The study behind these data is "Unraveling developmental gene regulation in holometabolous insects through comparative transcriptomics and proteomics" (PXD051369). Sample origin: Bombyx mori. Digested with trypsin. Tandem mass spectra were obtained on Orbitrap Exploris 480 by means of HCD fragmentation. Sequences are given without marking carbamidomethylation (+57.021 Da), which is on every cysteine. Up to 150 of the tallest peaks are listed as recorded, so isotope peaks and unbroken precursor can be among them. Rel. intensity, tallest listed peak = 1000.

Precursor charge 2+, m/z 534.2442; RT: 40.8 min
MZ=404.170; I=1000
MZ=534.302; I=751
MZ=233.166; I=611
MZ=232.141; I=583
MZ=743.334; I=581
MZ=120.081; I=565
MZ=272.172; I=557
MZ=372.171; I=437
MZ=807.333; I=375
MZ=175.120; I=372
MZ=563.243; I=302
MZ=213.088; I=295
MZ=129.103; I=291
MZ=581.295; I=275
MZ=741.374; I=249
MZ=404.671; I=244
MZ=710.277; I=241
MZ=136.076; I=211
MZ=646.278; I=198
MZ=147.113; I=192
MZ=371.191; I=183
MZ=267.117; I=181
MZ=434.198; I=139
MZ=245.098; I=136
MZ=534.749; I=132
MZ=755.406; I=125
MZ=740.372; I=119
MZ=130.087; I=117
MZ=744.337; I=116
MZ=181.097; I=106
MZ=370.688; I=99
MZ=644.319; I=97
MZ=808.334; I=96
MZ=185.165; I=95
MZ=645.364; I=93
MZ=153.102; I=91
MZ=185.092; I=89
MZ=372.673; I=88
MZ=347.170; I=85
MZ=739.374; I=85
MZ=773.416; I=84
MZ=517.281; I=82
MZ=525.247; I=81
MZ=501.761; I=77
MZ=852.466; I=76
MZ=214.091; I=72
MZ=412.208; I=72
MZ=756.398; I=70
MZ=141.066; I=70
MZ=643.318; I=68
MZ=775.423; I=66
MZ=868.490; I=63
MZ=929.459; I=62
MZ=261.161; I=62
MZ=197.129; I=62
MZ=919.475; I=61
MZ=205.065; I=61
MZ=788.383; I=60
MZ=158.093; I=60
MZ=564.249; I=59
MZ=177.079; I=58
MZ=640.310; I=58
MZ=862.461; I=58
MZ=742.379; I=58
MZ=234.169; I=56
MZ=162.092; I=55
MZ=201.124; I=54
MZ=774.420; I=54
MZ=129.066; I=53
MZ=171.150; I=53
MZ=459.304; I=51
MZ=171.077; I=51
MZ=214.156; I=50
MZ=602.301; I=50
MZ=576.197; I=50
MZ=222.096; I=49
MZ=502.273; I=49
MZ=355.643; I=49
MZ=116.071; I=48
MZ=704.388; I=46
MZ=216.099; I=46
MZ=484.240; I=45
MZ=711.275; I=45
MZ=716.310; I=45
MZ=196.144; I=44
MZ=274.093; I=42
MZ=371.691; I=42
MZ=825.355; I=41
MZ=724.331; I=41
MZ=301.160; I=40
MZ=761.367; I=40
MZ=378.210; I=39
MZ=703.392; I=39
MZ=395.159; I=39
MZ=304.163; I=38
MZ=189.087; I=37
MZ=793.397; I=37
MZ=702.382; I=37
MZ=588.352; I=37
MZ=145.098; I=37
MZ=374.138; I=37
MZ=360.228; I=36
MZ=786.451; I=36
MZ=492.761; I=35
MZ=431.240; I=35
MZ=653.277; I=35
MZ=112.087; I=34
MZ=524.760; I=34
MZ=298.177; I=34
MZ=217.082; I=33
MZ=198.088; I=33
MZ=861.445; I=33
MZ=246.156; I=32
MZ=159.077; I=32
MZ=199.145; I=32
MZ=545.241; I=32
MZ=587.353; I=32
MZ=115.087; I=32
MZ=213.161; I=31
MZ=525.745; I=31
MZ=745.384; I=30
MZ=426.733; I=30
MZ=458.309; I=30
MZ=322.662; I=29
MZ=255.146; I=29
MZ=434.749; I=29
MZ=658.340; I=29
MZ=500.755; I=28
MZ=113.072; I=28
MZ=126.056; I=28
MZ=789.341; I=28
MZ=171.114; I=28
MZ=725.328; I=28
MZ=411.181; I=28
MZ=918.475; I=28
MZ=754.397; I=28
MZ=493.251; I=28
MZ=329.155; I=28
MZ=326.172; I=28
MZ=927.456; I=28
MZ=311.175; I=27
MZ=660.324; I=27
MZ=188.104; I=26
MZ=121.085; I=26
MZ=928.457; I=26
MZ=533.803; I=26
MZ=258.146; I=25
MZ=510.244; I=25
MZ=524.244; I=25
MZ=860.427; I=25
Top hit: FIPM[Oxidation]ESN[Deamidated]GR (0.99)
Share of listed intensity explained: 43%; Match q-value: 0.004; From protein: Uncharacterized protein (101738996, A0A8R2ALQ8); Taxon: Bombyx mori; Order taken from the database: F1-I2
Ions assigned: y7^2+ at 404.17, a2 at 233.17, y2 at 232.14, y7-CH4SO at 743.33, immonium F at 120.08, y7-CH4SO^2+ at 372.17, y7 at 807.33, y1 at 175.12, y5 at 563.24, y7^2+ iso1 at 404.67, y6 at 710.28, y6-CH4SO at 646.28, y4 at 434.20, y7-CH4SO iso1 at 744.34, y7 iso1 at 808.33, y7-CH4SO^2+ iso1 at 372.67, y3 at 347.17, precursor-H2O^2+ at 525.25, b2 at 261.16, y1-NH3 at 158.09, y5 iso1 at 564.25, a2 iso1 at 234.17, int(PM[Oxidation]ESN[Deamidated]) at 576.20, y6^2+ at 355.64, y6 iso1 at 711.28, int(PM[Oxidation]E) at 374.14, immonium R-NH3 at 112.09, precursor-H2O^2+ iso1 at 525.75, y3-H2O at 329.16, immonium F iso1 at 121.09